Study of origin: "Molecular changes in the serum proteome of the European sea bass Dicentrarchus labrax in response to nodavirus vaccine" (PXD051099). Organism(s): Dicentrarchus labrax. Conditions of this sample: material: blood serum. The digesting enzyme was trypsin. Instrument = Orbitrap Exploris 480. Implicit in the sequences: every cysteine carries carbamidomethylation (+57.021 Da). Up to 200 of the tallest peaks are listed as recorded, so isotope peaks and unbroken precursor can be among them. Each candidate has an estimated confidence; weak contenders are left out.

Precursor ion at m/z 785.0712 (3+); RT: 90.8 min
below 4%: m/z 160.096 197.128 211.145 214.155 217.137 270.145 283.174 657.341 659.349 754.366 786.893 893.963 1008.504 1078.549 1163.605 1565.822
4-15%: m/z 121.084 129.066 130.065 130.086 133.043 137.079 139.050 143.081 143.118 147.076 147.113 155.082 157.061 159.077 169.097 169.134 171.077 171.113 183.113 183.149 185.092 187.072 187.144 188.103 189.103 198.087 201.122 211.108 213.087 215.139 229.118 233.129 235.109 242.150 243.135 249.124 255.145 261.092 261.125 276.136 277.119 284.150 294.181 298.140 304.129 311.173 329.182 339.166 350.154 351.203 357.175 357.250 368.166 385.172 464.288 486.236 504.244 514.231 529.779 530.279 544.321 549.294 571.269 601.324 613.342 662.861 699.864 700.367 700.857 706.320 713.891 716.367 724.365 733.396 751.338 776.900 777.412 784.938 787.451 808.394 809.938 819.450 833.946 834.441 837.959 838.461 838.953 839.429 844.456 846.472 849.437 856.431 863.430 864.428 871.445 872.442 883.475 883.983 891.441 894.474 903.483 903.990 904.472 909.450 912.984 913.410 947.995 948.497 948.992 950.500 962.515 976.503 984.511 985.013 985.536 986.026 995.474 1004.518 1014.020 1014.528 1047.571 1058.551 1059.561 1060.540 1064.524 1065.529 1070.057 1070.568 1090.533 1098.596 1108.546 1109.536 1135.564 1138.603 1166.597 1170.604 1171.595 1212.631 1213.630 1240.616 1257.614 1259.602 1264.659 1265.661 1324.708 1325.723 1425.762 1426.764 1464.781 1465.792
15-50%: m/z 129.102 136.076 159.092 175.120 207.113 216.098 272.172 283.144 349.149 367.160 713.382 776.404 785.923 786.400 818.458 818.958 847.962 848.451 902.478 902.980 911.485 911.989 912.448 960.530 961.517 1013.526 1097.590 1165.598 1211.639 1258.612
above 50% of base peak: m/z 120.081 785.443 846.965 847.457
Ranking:
1. (pyro)-QVSSFEGPLTLNHLAYNNLPR (99%)
Mods: cyclisation to pyroglutamate on the N-terminus
Chemical formula: C106H161N29O32
Cleavages seen: 16 of 20
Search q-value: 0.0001
Organism: Dicentrarchus labrax
Order not shown by the fragments: Q1-V2, P8-L9, N17-L19
Fragment matches: 120.081: imm F, 121.084: imm F M+1, 136.076: imm Y, 137.079: imm Y M+1, 155.082: int. GP, 159.077: int. EG-CO, 175.120: y1, 183.113: a2, 183.149: int. PL-CO, 187.072: int. EG, 187.144: int. LT-CO, 197.128: int. LT-H2O, 207.113: int. SF-CO, 211.108: b2, 211.145: int. PL, 215.139: int. LT, 235.109: int. SF, 249.124: int. FE-CO, 255.145: y2-NH3, 270.145: a3, 272.172: y2, 277.119: int. FE, 298.140: b3, 349.149: int. AYN, 350.154: int. AYN M+1, 357.175: a4, 367.160: b4-H2O, 368.166: b4-H2O M+1, 385.172: b4, 514.231: b5-H2O, 549.294: y9++, 613.342: y5, 662.861: y11++, 713.382: y12++, 776.404: y6, 777.412: y6 M+1, 809.938: y14-NH3++, 818.458: y14++, 818.958: y14++ M+1, 837.959: y15-H2O++, 838.461: y15-NH3++, 846.965: y15++, 847.457: y7, 902.478: y16-H2O++, 902.980: y16-NH3++, 903.483: y16-NH3++ M+1, 903.990: y16-NH3++ M+2, 911.485: y16++, 911.989: y16++ M+1, 960.530: y8, 976.503: y17-NH3++, 985.013: y17++, 1097.590: y9, 1098.596: y9 M+1, 1211.639: y10, 1324.708: y11, 1425.762: y12, 1426.764: y12 M+1
Apparently also in the isolation window: NTIMEVTTSLVSQYKDQLQR/3 at m/z 785.40, with 216.098: b2, 329.182: b3, 544.321: y4, 659.349: y5, 1165.598: y9, 1264.659: y10, 1464.781: y12, 1565.822: y13